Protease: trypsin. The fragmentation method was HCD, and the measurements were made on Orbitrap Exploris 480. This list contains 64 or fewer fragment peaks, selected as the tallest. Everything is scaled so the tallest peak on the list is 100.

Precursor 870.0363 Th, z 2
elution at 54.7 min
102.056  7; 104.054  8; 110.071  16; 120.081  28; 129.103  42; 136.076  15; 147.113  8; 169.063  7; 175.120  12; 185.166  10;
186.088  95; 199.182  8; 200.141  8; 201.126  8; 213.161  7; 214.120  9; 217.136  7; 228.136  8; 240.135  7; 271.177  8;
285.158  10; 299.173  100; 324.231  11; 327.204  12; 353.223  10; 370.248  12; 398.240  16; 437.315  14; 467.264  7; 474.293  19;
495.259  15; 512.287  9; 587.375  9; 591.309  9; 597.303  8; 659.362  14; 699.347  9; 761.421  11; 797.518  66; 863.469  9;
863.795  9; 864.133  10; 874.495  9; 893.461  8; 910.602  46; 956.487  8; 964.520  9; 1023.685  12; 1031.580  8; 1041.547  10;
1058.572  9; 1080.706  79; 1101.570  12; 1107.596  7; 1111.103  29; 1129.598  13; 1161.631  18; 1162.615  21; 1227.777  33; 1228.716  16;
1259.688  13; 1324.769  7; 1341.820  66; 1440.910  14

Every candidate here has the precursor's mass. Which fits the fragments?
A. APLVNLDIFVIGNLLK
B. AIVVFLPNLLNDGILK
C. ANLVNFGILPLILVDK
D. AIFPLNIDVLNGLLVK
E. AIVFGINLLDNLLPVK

ANLVNFGILPLILVDK, candidate C. Matches (b and y ions) = 1 for A, 2 for B, 14 for C, 1 for D and 1 for E.

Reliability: 99%
Fragment annotation: 120.08 = F immonium, 129.10 = y1-H2O+, 147.11 = y1+, 169.06 = b2-NH3+, 185.17 = int(LV-CO), 186.09 = b2+, 200.14 = int(NL-CO), 213.16 = int(LV), 214.12 = int(VN), 228.14 = int(NL), 271.18 = a3+, 299.17 = b3+, 324.23 = int(ILP), 327.20 = int(NLV), 370.25 = a4+, 398.24 = b4+, 437.32 = int(ILPL), 474.29 = y4+, 495.26 = b5-NH3+, 512.29 = b5+, 587.38 = y5+, 659.36 = b6+, 699.35 = b7-NH3+, 797.52 = y7+, 910.60 = y8+, 1023.69 = y9+, 1080.71 = y10+, 1227.78 = y11+, 1341.82 = y12+